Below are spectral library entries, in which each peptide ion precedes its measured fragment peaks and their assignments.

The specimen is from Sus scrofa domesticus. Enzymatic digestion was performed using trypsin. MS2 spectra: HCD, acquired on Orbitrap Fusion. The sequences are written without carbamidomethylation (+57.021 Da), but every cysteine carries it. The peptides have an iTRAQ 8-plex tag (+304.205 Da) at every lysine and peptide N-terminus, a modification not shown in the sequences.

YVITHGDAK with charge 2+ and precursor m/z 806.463
110.072 8 immonium H
136.076 4 immonium Y
139.087 9
141.094 23
143.101 18
145.100 7
145.110 9
147.110 24
149.117 10
157.097 5
159.104 11
161.111 5
163.111 3
173.470 2
186.104 3
188.111 3
195.088 3 internal HG
201.181 30
203.184 43
205.191 21
219.191 19
221.194 26
223.201 14
239.114 4 internal TH
304.223 5
305.207 21
310.114 5 internal HGD
381.153 3
411.161 4 internal THGD
416.234 2 y5 2+
440.276 24 a1
451.315 22 y1
467.271 6
468.271 100 b1
482.201 3
521.351 3
522.351 40 y2
527.261 4
528.288 2
539.345 16 a2
545.794 8 b7 2+
566.345 5
567.340 61 b2
581.311 2 b8 2+
595.282 2
609.262 2
611.268 4
613.277 4
623.314 2
628.304 5
637.378 7 y3
652.430 6 a3
679.425 3
680.425 33 b3
694.402 27 y4
696.365 2
712.311 4
714.322 4
737.456 5
741.394 4
763.461 13 b4-H2O
781.472 15 b4
782.486 5
786.385 2
825.403 3
827.414 3
831.458 22 y5
840.458 5
841.449 3
857.402 3
859.412 2
890.542 4
900.521 3 b5-H2O
918.528 6 b5
924.473 3
926.465 3
931.516 2
932.506 20 y6
975.544 2 b6
1003.520 3
1045.590 14 y7
1055.573 3
1087.534 4
1089.546 4
1090.576 14 b7
1144.656 14 y8
1161.611 4 b8
1178.644 3
1179.621 4
1289.719 5
1305.659 2
1306.707 2
1307.722 35
1389.706 2
1391.730 3
1393.741 3
1445.796 2
1447.798 6
1464.808 2
1465.823 4
Match confidence: 99%

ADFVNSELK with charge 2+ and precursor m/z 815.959
110.071 7
129.102 4
136.076 8
139.087 16
141.094 41
143.101 25
145.098 8
145.111 15
147.110 43
149.117 15
157.097 9
158.081 5
159.104 20
161.111 10
163.111 6
170.100 4
173.468 6
175.119 4
186.104 6
187.090 4
188.110 7
190.153 6
201.182 54
203.184 98
205.191 38
212.103 5
219.193 34
221.194 58
223.201 21
231.125 4
233.132 4
249.135 7
251.143 5
299.063 4
304.226 12
305.207 37
348.252 5 a1
376.243 48 b1
388.281 4
393.273 5
404.277 43
450.310 5
451.314 91 y1
490.271 4
491.272 100 b2
519.304 45
564.397 35 y2
588.330 4
606.336 14
610.347 16 a3
638.341 48 b3
649.379 7
659.367 6
663.467 8
677.372 24
693.449 6 y3
709.412 9 a4
737.408 30 b4
780.480 9 y4
792.505 5
806.954 5 parent-H2O 2+
807.461 7 parent-NH3 2+
812.438 6
836.454 5
840.437 18
851.454 22 b5
894.513 14 y5
920.466 9 b6-H2O
938.483 9 b6
941.483 7
951.477 6
955.561 5
969.477 40
993.589 7 y6
1022.539 7
1039.537 7 a7
1049.510 7 b7-H2O
1050.525 10 b7-NH3
1067.529 24 b7
1068.542 38
1113.651 7
1140.652 11 y7
1163.594 4 b8-NH3
1180.620 12 b8
1181.622 17
1228.666 10
1255.683 6 y8
1256.670 5
1308.703 5
1309.717 8
1310.699 5
1326.717 35
1327.727 43
1410.723 5
1411.725 7
1466.799 5
1467.809 8
1469.814 6
1484.794 7
1485.824 7
Match confidence: 99%

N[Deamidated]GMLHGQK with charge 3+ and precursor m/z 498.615
110.072 40 immonium H
128.062 5
129.103 6
139.087 17
141.094 31
143.101 32
145.100 13
145.110 13
145.134 11
147.110 29
149.117 13
153.107 12
156.077 4
157.097 19
158.081 10
158.093 18
159.104 32
160.088 6
161.111 24
163.111 15
166.062 5
167.094 6
170.100 5
175.119 77
183.114 4
188.111 5
190.153 5
195.088 19
197.129 5
201.181 54
203.184 64
205.191 33
219.191 35
221.195 39
223.157 5
223.201 20
251.151 8
257.161 28
259.141 5
259.168 8
271.177 10
277.178 7
304.226 4
305.139 4
305.208 32
309.163 20
322.235 5
323.146 5 internal HGQ
323.216 6
334.234 6
342.158 5
344.165 6
376.244 5
387.230 27 y4 2+
388.283 6
395.250 5
399.178 6
401.185 7
418.294 15
419.248 6
420.236 78 b1
424.247 64
429.725 10 b5 2+
449.266 5 a2
451.314 63 y1
458.235 7 b6 2+
469.250 7
477.257 71 b2
488.322 13
507.265 14
547.337 17
561.362 4 y2-H2O
562.357 14 y2-NH3
565.349 10
579.378 10 y2
580.295 33
581.312 6
595.316 5
607.295 8
608.298 100 b3
619.371 7 y3-NH3
620.357 9
635.394 5
636.395 60 y3
678.438 6
690.379 13
691.371 10
693.419 34
694.436 17
721.383 65 b4
773.457 10 y4
775.440 5
777.450 4
779.462 8
830.454 5
837.537 7
848.476 7
851.540 7
852.492 5
855.550 12
Match confidence: 99%

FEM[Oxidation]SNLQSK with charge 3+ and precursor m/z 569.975
110.071 86
129.102 11
136.076 14
139.087 22
141.093 39
143.101 49
145.098 19
145.112 25
147.110 36
149.117 20
153.107 23
157.097 16
158.081 14
159.104 25
160.089 13
161.111 25
163.112 26
166.053 15
175.120 13
188.111 12
189.090 83
199.108 10
201.182 97
202.082 10
203.184 84
205.191 31
219.193 76
221.194 62
223.201 25
227.103 11
233.134 8
234.133 22
253.080 8
259.076 8
277.086 16
304.222 8
305.208 55 intact tag
324.700 12 y3-H2O 2+
333.243 9
351.195 19
376.242 11
376.290 12
383.204 9
404.279 9
418.296 22
418.720 9
419.251 27
420.238 18
424.279 16 a1
426.768 20
449.312 9
451.315 100 y1
452.272 71
461.298 10
477.307 17
483.239 18
487.262 12
499.291 9
504.339 8
507.327 16
532.338 24
538.345 74 y2
541.363 8
548.374 16
553.322 12 a2
557.291 8
562.355 17
581.318 73 b2
591.348 26
594.345 8
644.362 10
648.386 8 y3-H2O
649.379 26 y3-NH3
662.427 24
663.442 11
664.357 8 b3-CH4SO
666.407 20 y3
669.395 10
679.381 13
679.882 16
682.370 9
690.420 19
707.449 11
708.426 13
723.393 13
728.352 21 b3
777.514 25
791.532 69
818.514 21
836.521 42
865.427 25 b5-CH4SO
919.602 9
922.541 31
929.425 34 b5
932.607 9
933.624 43
950.640 13
951.634 45
998.573 10
1053.552 8
Match confidence: 99%